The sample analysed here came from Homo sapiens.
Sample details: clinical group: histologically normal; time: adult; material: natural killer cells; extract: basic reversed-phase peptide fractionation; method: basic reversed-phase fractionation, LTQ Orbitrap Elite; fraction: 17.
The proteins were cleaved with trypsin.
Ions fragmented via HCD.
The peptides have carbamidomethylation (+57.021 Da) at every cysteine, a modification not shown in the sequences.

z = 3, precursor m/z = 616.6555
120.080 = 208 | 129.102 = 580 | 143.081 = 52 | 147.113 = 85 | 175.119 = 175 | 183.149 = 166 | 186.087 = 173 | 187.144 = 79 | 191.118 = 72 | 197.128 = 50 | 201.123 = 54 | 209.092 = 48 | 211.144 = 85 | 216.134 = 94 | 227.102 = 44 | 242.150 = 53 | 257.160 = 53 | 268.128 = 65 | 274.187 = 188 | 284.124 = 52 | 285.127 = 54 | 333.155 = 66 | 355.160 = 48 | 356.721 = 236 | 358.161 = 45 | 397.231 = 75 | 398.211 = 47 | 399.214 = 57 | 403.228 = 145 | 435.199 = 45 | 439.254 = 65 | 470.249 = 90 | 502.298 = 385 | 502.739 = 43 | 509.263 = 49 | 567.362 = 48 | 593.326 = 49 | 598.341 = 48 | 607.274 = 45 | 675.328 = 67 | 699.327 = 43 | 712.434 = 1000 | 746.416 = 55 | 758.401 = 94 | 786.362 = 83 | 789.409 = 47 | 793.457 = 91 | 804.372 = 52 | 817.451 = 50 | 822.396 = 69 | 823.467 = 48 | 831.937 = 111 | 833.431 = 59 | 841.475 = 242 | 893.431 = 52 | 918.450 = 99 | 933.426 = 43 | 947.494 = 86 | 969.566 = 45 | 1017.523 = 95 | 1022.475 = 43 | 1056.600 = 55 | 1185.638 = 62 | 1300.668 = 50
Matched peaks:
- 175.119: y1 +R
- 274.187: y2 +V
- 403.228: y3 +E
- 502.298: y4 +V
- 712.434: y6 +PI
- 356.721: y6^2+
- 841.475: y7 +E
- 969.566: y8 +K
- 1056.600: y9 +S
- 1185.638: y10 +E
- 593.326: y10^2+
- 1300.668: y11 +D
- 758.401: y13^2+ +SK
- 831.937: y14^2+ +F
- 186.087: b2 +[+43.0058]-AA
- 333.155: b3 +F
- 257.160: y2-NH3
- 823.467: y7-H2O
- 183.149: int PI-CO
- 209.092: int EP-H2O
- 211.144: int PI
- 216.134: int SK
- 227.102: int EP
- 439.254: int EPIV
- 120.080: Imm-F
Best match: [+43.0058]-AAFSKDESKEPIVEVR
Confidence: 99%
Alternatives: none close
Mods: carbamylation on the N-terminus
Elemental formula: C80H130N22O28
Error: +1.2 ppm
Share of listed intensity explained: 58%
Bonds covered: 12 of 15
Protein's organism: Homo sapiens
Order not shown by the fragments: A1-A2, S4-K5, P11-I12